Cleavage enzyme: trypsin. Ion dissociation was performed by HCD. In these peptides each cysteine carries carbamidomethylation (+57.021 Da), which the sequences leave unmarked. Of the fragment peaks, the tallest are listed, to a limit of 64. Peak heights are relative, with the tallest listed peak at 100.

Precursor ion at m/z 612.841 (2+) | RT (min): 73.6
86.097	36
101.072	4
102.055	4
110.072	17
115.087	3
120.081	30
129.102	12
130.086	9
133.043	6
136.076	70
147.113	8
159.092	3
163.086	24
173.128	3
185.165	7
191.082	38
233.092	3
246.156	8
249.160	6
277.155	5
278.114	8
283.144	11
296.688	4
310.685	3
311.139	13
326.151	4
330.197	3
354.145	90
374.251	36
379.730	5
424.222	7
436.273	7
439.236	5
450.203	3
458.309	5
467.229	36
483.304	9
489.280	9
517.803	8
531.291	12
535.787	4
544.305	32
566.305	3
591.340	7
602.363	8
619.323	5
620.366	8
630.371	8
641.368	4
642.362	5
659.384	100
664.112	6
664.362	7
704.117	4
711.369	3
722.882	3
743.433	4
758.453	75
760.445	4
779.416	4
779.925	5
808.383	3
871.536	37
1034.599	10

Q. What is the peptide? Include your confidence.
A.
1) (+43.01)-FYLVGLDARK | confident

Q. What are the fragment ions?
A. y6 at 659.38; b2 at 354.15; y7 at 758.45; Imm-Y at 136.08; b1 at 191.08; y8 at 871.54; y3 at 374.25; Imm-L/I at 86.10; b3 at 467.23; Imm-F at 120.08; a1 at 163.09; y1-H2O at 129.10; y9 at 1034.60; y1-NH3 at 130.09; y4 at 489.28; y5 at 602.36; y1 at 147.11; y9^2 at 517.80; y8^2 at 436.27; int. YL-CO at 249.16; int. YL at 277.16; y7^2 at 379.73; a3 at 439.24; y6-NH3 at 642.36; a2 at 326.15; y6-H2O at 641.37; y6^2 at 330.20

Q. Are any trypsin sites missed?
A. 1 (after R9).

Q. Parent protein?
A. Sarcosine dehydrogenase, mitochondrial (SARDH, Q9UL12), residues 579 to 588.

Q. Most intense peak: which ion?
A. Assignment for m/z 659.384: y6, i.e. the last 6 residues (GLDARK), charge 1+.